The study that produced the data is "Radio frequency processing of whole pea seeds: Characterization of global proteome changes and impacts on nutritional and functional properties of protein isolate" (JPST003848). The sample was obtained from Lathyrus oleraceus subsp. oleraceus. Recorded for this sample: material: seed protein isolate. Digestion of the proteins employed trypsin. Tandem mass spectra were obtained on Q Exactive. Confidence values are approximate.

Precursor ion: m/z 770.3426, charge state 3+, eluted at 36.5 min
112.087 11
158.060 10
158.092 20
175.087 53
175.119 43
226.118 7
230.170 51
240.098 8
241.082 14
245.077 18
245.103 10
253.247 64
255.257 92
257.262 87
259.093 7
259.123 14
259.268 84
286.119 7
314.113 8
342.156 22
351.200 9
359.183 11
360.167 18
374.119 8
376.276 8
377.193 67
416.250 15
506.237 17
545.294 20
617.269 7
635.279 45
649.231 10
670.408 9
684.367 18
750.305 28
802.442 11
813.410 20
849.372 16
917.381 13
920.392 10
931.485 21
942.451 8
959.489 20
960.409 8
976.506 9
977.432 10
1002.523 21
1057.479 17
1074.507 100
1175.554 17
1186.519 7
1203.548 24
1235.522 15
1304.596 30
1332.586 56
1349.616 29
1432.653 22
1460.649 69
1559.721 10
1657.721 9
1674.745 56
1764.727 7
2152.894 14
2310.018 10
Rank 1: [+229.1629]-WEREEDEEQVDEEW[+15.9949]R
Confidence in the match: 90%
Formula: C95[13C]4H142N25[15N]O38; Monoisotopic mass: 2308.0083 Da; Intensity explained: 59%; Order not fixed by the main ion series: E4-D6
Fragment matches:
imm(R-NH3)	112.087
y1-NH3	158.092
y1	175.119
cleaved tag	230.170
internal EE-H2O	241.082
internal ED	245.077
internal EE	259.093
b3^2	351.200
y2-H2O	359.183
y2-NH3	360.167
internal EED	374.119
y2	377.193
b1	416.250
y3	506.237
b2	545.294
y4-H2O	617.269
y4	635.279
b3-NH3	684.367
y5	750.305
b4-NH3	813.410
y6	849.372
b5-NH3	942.451
y7-NH3	960.409
y7	977.432
b6-NH3	1057.479
b6	1074.507
a7	1175.554
b7-NH3	1186.519
b7	1203.548
y9	1235.522
a8	1304.596
b8	1332.586
a9	1432.653
b9	1460.649
b10	1559.721
b11-NH3	1657.721
b11	1674.745
y13	1764.727